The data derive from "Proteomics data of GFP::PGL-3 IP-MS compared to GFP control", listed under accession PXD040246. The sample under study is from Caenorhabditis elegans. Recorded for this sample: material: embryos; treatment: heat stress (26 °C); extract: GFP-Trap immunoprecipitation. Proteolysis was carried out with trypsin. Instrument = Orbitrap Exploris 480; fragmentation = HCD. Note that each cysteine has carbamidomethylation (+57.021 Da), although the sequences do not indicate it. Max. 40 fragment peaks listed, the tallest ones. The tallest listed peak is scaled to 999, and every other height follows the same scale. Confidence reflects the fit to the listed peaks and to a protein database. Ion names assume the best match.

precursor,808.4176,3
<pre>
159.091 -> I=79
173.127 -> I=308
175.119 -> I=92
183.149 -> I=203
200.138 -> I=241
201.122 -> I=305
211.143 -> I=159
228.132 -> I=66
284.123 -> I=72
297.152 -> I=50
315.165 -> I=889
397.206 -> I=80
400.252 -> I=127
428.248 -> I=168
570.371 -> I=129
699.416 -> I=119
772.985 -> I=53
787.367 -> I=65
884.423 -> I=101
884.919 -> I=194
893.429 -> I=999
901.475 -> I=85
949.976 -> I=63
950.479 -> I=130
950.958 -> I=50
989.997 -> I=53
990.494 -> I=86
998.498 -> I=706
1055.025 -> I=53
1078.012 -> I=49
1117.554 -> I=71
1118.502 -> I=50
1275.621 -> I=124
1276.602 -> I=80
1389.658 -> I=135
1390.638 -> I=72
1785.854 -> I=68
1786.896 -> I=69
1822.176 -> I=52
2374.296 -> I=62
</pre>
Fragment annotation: 175.119 y1+; 570.371 y5+; 699.416 y6+; 901.475 y8+; 1117.554 y10+; 1275.621 y12+; 1389.658 y13+; 1785.854 y17+; 893.429 y17++; 949.976 y18++; 998.498 y19++; 1055.025 y20++; 201.122 b2+; 315.165 b3+; 428.248 b4+; 884.423 y17-H2O++; 884.919 y17-NH3++; 989.997 y19-NH3++; 297.152 b3-H2O+; 173.127 a2+; 400.252 a4+; 183.149 int. IP-CO; 200.138 int. LN-CO; 211.143 int. IP; 228.132 int. LN; 284.123 int. PDA; 397.206 int. IPDA; 950.479 y18++ 13C; 990.494 y19-NH3++ 13C
Interpretation: SLNIPIPDALNGTTDSDEPAVKR [99%]
Modifications: none; Calculated monoisotopic mass: 2422.2340 Da; Explained intensity: 90%; Cleavages seen: 12 of 22; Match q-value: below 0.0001; Measured neutral mass: 2422.231 Da; Order not fixed by the main ion series: S1-L2, P7-L10, G12-T13, T14-D15, S16-D17, P19-K22